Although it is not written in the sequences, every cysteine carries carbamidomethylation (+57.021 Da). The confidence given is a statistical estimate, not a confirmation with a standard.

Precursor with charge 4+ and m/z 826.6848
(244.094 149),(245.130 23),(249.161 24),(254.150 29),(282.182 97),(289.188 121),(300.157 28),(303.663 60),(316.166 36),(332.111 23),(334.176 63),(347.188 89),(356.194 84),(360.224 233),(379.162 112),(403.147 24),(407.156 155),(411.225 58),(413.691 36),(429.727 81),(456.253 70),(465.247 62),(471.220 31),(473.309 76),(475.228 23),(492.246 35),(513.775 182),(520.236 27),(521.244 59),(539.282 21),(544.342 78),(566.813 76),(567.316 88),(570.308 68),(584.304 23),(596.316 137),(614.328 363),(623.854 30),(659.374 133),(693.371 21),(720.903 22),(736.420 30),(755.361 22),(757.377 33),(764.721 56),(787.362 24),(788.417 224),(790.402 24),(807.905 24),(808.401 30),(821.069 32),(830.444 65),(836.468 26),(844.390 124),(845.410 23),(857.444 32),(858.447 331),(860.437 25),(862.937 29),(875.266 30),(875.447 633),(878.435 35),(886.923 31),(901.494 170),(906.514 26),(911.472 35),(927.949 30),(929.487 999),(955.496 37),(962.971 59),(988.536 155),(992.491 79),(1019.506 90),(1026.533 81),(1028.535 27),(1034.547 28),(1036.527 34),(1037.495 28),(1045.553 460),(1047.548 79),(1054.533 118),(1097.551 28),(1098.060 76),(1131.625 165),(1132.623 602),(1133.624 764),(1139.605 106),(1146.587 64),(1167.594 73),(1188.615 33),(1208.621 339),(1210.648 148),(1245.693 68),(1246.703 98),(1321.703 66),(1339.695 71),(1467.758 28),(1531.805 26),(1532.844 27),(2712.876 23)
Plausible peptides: {"RAVEGTPFAPLAEQM[Oxidation]TGPLIYGISEDAIAAAK": 0.99}
Elemental formula: C147H235N37O47S; Share of listed intensity explained: 60%; Backbone bonds with an ion: 23 of 31; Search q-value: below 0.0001; Measured neutral mass: 3302.710 Da; Residues whose order the peaks leave open: R1-E4, G5-T6, T16-G17, P18-L19, A30-K32
Peak assignments:
929.487 → b9+
875.447 → y9+
1045.553 → y11+
614.328 → b6+
1208.621 → y12+
858.447 → b8+
360.224 → y4+
788.417 → y8+
513.775 → b10++
901.494 → a9+
988.536 → y10+
1210.648 → b12+
596.316 → b6-H2O+
659.374 → y7+
289.188 → y3+
1139.605 → b11+
282.182 → int APL
347.188 → b7-H2O++
356.194 → b7++
429.727 → b8++
1026.533 → b10+
544.342 → y6+
473.309 → y5+
1339.695 → b13+
456.253 → b4+
570.308 → b11++
1321.703 → y13+
334.176 → int IYG
465.247 → b9++
411.225 → int PLAE
316.166 → int PFA
878.435 → b17-NH3++
911.472 → b9-H2O+
857.444 → y9-H2O+
886.923 → b17++
808.401 → b15++ isotope
300.157 → int AVE
1467.758 → b14+
1028.535 → y11-NH3+
807.905 → b15++
403.147 → int SEDA
245.130 → int PF
332.111 → int SED
693.371 → b7-H2O+
539.282 → int PLAEQ

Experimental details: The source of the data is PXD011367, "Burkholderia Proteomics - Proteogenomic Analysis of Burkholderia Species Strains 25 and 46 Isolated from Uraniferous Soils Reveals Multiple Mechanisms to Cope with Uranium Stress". Sample organism: Burkholderia sp. H5.7(2011). The sample: strain: SRS-46; genome: SAMN08567954; material: cells; treatment: untreated (no uranium); dose: 0 µM uranium; time: 1 day; medium: 4 M medium with 0.04% yeast extract. The sample was digested using trypsin. MS used: Q Exactive.